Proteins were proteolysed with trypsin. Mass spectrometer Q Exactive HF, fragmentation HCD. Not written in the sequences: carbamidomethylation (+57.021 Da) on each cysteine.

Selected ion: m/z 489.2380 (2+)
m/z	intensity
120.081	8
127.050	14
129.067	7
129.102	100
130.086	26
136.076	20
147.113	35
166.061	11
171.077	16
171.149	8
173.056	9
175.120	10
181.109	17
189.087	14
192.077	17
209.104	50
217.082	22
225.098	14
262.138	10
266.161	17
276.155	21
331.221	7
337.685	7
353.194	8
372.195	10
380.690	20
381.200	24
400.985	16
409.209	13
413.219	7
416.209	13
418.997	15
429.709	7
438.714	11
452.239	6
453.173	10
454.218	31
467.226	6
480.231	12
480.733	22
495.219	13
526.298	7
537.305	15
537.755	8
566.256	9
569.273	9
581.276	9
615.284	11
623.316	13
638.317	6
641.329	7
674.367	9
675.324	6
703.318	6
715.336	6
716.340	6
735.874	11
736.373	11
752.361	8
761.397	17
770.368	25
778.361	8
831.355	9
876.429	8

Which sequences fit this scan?
TDSHKFDK
Match confidence: 99%

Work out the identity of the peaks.
mz,ion
147.113,y1
262.138,y2
409.209,y3
537.305,y4
674.367,y5
337.685,y5(2+)
761.397,y6
381.200,y6(2+)
876.429,y7
438.714,y7(2+)
217.082,b2
569.273,b5
716.340,b6
831.355,b7
129.102,y1-18
130.086,y1-17
372.195,y6-18(2+)
429.709,y7-18(2+)
189.087,a2
480.231,parent-18(2+)
480.733,parent-17(2+)
353.194,int(SHK)
120.081,F immonium

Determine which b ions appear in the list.
b2, b5, b6 and b7.

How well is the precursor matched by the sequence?
By calculation the m/z is 489.2380, which means an error of 0.0 ppm.

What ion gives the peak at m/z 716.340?
The ion b6 accounts for m/z 716.340: the first 6 residues (TDSHKF), charge 1+.

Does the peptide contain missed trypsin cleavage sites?
Total missed: 1 (after K5).